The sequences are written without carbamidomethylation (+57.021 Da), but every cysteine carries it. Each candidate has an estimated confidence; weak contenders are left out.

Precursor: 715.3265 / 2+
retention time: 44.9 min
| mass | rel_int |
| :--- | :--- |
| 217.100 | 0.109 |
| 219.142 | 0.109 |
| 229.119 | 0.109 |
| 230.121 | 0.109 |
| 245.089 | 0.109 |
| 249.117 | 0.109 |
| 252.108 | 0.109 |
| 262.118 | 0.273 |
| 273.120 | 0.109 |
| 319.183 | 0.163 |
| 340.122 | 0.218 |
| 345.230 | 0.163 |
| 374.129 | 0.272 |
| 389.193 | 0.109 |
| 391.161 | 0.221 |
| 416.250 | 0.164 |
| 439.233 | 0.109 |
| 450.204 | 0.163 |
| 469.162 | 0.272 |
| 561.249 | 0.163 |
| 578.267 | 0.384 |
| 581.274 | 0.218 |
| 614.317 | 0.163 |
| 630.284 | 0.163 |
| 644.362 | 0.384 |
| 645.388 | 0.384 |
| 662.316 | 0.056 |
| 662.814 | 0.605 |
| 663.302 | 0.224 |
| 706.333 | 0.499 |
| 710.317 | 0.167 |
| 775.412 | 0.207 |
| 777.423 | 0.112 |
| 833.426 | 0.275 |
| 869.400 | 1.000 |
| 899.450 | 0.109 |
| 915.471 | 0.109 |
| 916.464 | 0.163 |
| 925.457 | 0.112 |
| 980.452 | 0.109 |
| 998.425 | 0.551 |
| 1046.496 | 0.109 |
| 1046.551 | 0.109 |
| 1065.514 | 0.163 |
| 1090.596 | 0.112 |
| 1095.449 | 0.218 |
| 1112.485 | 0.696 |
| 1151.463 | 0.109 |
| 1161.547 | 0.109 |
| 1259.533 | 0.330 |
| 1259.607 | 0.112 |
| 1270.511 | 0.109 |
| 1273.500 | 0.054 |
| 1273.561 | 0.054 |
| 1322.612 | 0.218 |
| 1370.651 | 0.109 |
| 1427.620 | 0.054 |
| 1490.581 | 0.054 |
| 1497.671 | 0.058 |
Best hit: AVFNEYQQMSGR
Confidence in the match: 99%
Mods: none; Chemical formula: C61H92N18O20S; Matched intensity: 38%; Bonds covered: 7 of 11
Fragment matches: int FNE at 391.161 | y4 at 450.204 | y5-NH3 at 561.249 | y5 at 578.267 | y10++ at 630.284 | y6 at 706.333 | y7 at 869.400 | b8 at 980.452 | y8 at 998.425 | y9-NH3 at 1095.449 | y9 at 1112.485 | y10 at 1259.533

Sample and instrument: Species of origin: Oncorhynchus mykiss. Recorded for this sample: material: posterior intestinal mucosa; treatment: Yersinia ruckeri biotype 1 (CSF007-82) bath exposure; time: 3 days post exposure; extract: FASP tryptic digest. The digestion used trypsin. Instrument for these spectra: TripleTOF 5600.